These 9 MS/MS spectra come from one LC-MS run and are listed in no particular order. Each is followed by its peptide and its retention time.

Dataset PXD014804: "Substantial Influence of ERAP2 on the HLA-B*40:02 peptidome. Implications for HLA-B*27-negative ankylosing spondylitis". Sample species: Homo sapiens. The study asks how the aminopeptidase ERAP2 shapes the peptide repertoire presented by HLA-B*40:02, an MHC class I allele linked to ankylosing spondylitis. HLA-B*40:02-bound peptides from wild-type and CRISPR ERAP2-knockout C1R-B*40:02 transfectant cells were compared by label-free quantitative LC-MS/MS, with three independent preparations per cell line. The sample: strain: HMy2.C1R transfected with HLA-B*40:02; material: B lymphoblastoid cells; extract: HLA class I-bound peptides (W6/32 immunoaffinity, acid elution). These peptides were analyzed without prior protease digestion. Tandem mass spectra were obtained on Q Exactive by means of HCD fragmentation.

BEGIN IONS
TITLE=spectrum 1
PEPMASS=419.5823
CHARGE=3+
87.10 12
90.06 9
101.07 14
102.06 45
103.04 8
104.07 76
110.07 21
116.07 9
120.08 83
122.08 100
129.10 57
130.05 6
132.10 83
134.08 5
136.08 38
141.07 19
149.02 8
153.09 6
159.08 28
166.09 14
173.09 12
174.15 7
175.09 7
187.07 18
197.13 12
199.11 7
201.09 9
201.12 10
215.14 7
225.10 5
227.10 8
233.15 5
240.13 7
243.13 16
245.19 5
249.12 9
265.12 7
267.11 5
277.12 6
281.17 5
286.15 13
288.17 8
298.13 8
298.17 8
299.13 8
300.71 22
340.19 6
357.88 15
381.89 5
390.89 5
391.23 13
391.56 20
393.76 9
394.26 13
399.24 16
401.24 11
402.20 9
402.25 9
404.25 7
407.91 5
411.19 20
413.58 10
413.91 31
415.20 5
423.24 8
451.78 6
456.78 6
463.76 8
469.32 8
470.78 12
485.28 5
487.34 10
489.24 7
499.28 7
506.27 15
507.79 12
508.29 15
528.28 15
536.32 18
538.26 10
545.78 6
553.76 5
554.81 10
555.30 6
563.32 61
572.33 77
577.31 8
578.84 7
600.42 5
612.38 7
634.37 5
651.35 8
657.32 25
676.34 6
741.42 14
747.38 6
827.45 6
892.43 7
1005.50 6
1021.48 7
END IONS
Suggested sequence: RELEEIRAKL
Probability: 0.99
Peak labels:
102.06 → imm(E)
132.10 → y1
286.15 → b2
300.71 → y5²⁺
399.24 → b3
413.58 → prec-H2O³⁺
413.91 → prec-NH3³⁺
463.76 → b7²⁺
469.32 → y4-H2O
487.34 → y4
499.28 → b8²⁺
528.28 → b4
554.81 → b9-NH3²⁺
563.32 → b9²⁺
600.42 → y5
657.32 → b5
Elution time: 50.8 minutes

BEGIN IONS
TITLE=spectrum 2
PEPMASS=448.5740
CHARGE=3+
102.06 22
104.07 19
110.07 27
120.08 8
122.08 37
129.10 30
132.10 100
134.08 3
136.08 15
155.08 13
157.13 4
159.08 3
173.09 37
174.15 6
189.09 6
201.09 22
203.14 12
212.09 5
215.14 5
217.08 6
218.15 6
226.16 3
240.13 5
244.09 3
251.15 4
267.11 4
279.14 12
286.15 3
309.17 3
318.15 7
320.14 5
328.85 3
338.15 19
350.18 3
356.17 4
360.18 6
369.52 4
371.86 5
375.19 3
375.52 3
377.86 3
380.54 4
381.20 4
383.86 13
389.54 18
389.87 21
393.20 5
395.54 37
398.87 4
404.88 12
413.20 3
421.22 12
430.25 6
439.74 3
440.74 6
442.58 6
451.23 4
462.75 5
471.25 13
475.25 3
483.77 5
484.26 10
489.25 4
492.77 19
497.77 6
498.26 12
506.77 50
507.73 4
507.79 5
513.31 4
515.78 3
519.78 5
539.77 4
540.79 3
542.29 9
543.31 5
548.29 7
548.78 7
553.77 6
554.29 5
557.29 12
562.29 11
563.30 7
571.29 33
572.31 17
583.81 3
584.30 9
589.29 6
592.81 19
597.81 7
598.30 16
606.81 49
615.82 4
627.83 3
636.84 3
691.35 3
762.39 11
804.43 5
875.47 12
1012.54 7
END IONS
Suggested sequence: AEHLRKYNEAL
Probability: 0.99
Peak labels:
102.06 → imm(E)
110.07 → imm(H)
132.10 → y1
136.08 → imm(Y)
173.09 → a2
201.09 → b2
203.14 → y2
244.09 → int. NE
251.15 → int. HL
267.11 → int. EH
320.14 → b3-H2O
338.15 → b3
440.74 → b7-H2O²⁺
451.23 → b4
497.77 → b8-H2O²⁺
498.26 → b8-NH3²⁺
506.77 → b8²⁺
562.29 → b9-H2O²⁺
571.29 → b9²⁺
572.31 → y9²⁺
597.81 → b10-H2O²⁺
598.30 → b10-NH3²⁺
606.81 → b10²⁺
627.83 → y10-H2O²⁺
636.84 → y10²⁺
875.47 → y7-H2O
1012.54 → b8
Elution time: 35.5 minutes

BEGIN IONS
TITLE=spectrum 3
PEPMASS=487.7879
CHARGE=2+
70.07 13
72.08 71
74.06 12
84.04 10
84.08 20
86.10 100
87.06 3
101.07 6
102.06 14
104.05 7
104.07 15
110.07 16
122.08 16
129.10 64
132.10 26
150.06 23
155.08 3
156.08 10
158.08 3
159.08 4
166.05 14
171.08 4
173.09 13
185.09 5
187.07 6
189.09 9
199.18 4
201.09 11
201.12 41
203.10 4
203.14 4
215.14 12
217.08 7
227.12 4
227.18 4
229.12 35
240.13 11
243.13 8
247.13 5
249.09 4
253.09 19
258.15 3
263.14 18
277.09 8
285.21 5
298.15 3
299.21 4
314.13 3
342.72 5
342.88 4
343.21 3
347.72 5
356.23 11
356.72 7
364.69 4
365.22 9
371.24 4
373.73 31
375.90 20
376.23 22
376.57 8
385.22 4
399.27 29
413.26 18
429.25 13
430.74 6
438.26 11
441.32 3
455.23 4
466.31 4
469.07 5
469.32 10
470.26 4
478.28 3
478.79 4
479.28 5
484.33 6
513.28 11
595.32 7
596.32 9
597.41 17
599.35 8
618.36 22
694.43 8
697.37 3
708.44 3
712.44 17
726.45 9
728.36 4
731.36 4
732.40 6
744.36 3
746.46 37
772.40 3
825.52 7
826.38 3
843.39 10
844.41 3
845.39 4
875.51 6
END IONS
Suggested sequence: VEKGGKIIM
Probability: 0.99
Peak labels:
72.08 → imm(V)
84.04 → imm(E-H2O)
84.08 → imm(K-NH3)
86.10 → imm(L/I)
102.06 → imm(E)
104.05 → imm(M)
150.06 → y1
199.18 → int. II-CO
201.12 → a2
227.18 → int. II
229.12 → b2
240.13 → int. EK-H2O
258.15 → int. EK
263.14 → y2
299.21 → int. GKI
347.72 → b7-H2O²⁺
356.23 → int. GGKI
356.72 → b7²⁺
365.22 → y7-NH3²⁺
371.24 → int. KGGK
373.73 → y7²⁺
413.26 → b8²⁺
429.25 → y8-H2O²⁺
438.26 → y8²⁺
599.35 → b6
618.36 → y6
694.43 → b7-H2O
712.44 → b7
746.46 → y7
825.52 → b8
875.51 → y8
Elution time: 34.4 minutes

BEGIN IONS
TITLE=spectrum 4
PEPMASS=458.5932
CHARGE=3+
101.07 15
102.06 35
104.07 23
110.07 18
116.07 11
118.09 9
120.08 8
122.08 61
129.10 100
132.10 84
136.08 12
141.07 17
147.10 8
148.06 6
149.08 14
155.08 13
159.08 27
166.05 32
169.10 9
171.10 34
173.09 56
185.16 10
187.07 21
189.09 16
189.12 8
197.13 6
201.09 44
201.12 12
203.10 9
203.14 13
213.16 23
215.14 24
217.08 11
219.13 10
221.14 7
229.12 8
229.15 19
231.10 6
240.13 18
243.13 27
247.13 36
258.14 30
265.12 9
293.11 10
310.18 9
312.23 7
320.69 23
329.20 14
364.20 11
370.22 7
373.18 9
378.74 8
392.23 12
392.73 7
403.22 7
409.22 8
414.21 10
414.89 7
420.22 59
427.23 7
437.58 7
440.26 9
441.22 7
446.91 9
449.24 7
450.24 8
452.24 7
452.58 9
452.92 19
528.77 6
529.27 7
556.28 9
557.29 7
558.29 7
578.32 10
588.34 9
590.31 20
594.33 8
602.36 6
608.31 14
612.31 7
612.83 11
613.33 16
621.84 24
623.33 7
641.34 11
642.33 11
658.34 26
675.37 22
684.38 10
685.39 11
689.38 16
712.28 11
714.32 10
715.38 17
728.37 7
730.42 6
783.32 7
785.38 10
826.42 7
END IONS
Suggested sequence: KEKEGIVKQDSL
Probability: 0.99
Peak labels:
101.07 → imm(Q)
102.06 → imm(E)
132.10 → y1
201.12 → y2-H2O
219.13 → y2
240.13 → b2-H2O
258.14 → b2
392.73 → b7²⁺
452.92 → prec-NH3³⁺
578.32 → b10²⁺
590.31 → y5
612.83 → b11-H2O²⁺
613.33 → b11-NH3²⁺
621.84 → b11²⁺
623.33 → y11²⁺
685.39 → b6
689.38 → y6
Elution time: 31.2 minutes

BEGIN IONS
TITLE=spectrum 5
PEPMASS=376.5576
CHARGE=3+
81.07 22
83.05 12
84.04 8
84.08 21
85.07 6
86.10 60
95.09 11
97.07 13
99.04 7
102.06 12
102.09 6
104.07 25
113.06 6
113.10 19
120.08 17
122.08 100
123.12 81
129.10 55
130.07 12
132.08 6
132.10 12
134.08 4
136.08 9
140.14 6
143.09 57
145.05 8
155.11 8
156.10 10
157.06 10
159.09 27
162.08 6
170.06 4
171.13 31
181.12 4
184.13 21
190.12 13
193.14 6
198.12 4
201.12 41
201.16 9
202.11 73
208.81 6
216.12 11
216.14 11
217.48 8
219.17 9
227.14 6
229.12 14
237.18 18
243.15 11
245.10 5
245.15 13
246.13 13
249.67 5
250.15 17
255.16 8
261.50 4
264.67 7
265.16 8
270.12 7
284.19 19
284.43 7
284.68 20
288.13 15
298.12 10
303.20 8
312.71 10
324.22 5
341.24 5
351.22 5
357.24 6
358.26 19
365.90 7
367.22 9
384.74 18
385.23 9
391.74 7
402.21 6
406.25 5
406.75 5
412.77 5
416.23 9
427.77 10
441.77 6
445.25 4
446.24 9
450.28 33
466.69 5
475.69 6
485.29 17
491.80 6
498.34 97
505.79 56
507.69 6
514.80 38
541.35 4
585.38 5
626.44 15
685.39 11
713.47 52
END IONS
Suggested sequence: VEWSKPRLL
Probability: 0.99
Peak labels:
84.04 → imm(E-H2O)
84.08 → imm(K-NH3)
86.10 → imm(L/I)
102.06 → imm(E)
132.10 → y1
159.09 → imm(W)
201.12 → a2
229.12 → b2
249.67 → y4²⁺
357.24 → y6²⁺
402.21 → int. WSK
441.77 → y7-NH3²⁺
450.28 → y7²⁺
498.34 → y4
505.79 → y8-H2O²⁺
514.80 → y8²⁺
626.44 → y5
713.47 → y6
Elution time: 64.6 minutes

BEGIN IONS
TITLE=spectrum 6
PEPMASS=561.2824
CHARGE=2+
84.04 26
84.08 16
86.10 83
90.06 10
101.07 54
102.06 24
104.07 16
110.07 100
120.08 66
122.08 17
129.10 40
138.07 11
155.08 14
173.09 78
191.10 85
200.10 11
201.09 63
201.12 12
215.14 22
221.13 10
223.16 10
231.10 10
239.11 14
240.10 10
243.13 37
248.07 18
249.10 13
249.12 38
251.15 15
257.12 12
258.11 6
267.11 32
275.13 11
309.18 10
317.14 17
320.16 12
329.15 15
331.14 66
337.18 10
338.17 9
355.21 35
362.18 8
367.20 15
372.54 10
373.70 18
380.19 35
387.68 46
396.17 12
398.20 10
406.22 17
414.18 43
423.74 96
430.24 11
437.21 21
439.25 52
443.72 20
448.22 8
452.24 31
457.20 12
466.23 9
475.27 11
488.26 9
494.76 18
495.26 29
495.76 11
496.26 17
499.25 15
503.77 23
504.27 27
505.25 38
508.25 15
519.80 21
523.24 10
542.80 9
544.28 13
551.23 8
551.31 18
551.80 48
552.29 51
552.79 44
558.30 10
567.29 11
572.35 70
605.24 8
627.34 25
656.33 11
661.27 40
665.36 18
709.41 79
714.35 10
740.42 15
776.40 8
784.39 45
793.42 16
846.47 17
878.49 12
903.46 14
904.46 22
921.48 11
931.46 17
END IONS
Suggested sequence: AEQQKAQFTA
Probability: 0.99
Peak labels:
84.04 → imm(E-H2O)
84.08 → imm(K-NH3)
90.06 → y1
101.07 → imm(Q)
102.06 → imm(E)
120.08 → imm(F)
173.09 → a2
191.10 → y2
201.09 → b2
320.16 → y3-H2O
329.15 → b3
338.17 → y3
448.22 → y4-H2O
452.24 → y8-H2O²⁺
457.20 → b4
466.23 → y4
475.27 → int. KAQF
508.25 → b9-NH3²⁺
567.29 → b5-H2O
656.33 → b6
665.36 → y6
776.40 → y7-NH3
784.39 → b7
793.42 → y7
903.46 → y8-H2O
904.46 → y8-NH3
921.48 → y8
931.46 → b8
Likely interfering peptide: FEHHGQVRL [z=2] - b3 414.18, y5 572.35, y6 709.41, y7 846.47
Elution time: 32.7 minutes

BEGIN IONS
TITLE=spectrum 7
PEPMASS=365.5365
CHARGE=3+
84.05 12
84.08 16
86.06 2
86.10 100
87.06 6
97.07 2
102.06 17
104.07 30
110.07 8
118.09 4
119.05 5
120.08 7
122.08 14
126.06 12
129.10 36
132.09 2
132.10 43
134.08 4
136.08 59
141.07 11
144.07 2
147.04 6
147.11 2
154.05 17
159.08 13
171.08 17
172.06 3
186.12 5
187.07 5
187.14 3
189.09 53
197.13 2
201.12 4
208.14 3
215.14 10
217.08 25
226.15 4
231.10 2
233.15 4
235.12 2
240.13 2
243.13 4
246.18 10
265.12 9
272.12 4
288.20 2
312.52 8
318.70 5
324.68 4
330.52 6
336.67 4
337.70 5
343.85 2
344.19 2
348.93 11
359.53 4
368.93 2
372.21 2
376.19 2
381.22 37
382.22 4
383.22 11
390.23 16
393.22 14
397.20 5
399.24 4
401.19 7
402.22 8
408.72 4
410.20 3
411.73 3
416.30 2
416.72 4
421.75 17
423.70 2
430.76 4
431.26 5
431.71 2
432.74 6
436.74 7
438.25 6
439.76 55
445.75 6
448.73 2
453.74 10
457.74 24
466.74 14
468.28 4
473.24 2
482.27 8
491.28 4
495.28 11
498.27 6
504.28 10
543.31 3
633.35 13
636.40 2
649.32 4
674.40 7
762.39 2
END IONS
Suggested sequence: SELERPHKV
Probability: 0.99
Peak labels:
84.05 → imm(E-H2O)
84.08 → imm(K-NH3)
86.10 → imm(L/I)
102.06 → imm(E)
110.07 → imm(H)
118.09 → y1
189.09 → a2
217.08 → b2
246.18 → y2
318.70 → y5²⁺
359.53 → prec-H2O³⁺
381.22 → int. LER-H2O
383.22 → y6²⁺
399.24 → int. LER
430.76 → y7-H2O²⁺
431.26 → y7-NH3²⁺
439.76 → y7²⁺
495.28 → y8-H2O²⁺
504.28 → y8²⁺
Elution time: 23.4 minutes

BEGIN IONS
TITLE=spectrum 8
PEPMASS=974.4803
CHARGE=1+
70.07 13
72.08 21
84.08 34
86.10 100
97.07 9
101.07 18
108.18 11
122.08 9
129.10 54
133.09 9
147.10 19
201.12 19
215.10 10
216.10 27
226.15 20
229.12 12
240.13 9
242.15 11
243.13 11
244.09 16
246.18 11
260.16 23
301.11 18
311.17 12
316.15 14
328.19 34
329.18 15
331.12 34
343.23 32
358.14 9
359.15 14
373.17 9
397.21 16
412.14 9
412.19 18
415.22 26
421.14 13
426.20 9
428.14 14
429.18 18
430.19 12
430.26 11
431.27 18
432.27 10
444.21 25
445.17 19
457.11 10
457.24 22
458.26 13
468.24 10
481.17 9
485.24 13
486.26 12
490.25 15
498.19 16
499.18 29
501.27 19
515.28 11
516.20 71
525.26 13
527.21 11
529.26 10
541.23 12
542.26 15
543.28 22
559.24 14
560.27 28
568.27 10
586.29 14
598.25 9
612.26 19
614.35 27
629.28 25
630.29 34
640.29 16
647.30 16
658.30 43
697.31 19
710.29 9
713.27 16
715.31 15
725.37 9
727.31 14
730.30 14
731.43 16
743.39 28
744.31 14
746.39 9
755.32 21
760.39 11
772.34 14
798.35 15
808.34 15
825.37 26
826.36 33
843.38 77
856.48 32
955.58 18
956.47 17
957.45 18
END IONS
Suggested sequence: VDISQDNAL
Probability: 0.99
Peak labels:
72.08 → imm(V)
86.10 → imm(L/I)
101.07 → imm(Q)
215.10 → b2
301.11 → int. DNA
311.17 → int. ISQ-H2O
316.15 → int. DIS
328.19 → b3
329.18 → int. ISQ
331.12 → int. SQD
358.14 → int. QDN
397.21 → b4-H2O
415.22 → b4
444.21 → int. DISQ
445.17 → int. SQDN
515.28 → a5
525.26 → b5-H2O
542.26 → y5-H2O
543.28 → b5
560.27 → y5
629.28 → y6-H2O
640.29 → b6-H2O
647.30 → y6
658.30 → b6
755.32 → b7-NH3
760.39 → y7
772.34 → b7
825.37 → b8-H2O
826.36 → b8-NH3
843.38 → b8
956.47 → prec-H2O
957.45 → prec-NH3
Elution time: 57.8 minutes

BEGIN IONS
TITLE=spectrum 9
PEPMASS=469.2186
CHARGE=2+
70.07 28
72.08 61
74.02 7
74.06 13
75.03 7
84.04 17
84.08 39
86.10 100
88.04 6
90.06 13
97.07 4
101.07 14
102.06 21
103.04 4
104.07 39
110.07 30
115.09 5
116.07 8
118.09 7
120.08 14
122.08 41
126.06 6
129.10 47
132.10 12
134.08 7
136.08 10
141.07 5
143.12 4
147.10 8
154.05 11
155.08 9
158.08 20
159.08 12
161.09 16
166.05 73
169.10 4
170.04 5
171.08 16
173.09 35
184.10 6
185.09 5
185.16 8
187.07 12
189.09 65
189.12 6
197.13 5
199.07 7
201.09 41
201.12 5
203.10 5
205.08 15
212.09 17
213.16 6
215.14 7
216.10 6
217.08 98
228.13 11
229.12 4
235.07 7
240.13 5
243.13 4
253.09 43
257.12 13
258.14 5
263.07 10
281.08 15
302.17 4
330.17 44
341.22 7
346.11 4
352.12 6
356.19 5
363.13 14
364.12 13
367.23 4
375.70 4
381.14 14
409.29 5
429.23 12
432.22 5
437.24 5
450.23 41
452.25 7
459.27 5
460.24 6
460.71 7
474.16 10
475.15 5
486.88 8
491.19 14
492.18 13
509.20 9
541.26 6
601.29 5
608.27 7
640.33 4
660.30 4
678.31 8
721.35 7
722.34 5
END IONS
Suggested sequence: SEIVQQSM(ox)
Probability: 0.99
Peak labels:
72.08 → imm(V)
84.04 → imm(E-H2O)
86.10 → imm(L/I)
101.07 → imm(Q)
102.06 → imm(E)
166.05 → y1
185.16 → int. IV-CO
189.09 → a2
199.07 → b2-H2O
213.16 → int. IV
215.14 → int. EI-CO
216.10 → int. QS
217.08 → b2
228.13 → int. VQ
235.07 → y2-H2O
243.13 → int. EI
253.09 → y2
257.12 → int. QQ
302.17 → a3
330.17 → b3
341.22 → int. IVQ
356.19 → int. VQQ
363.13 → y3-H2O
364.12 → y3-NH3
381.14 → y3
429.23 → b4
460.71 → prec-NH3²⁺
491.19 → y4-H2O
492.18 → y4-NH3
509.20 → y4
608.27 → y5
721.35 → y6
Elution time: 29.2 minutes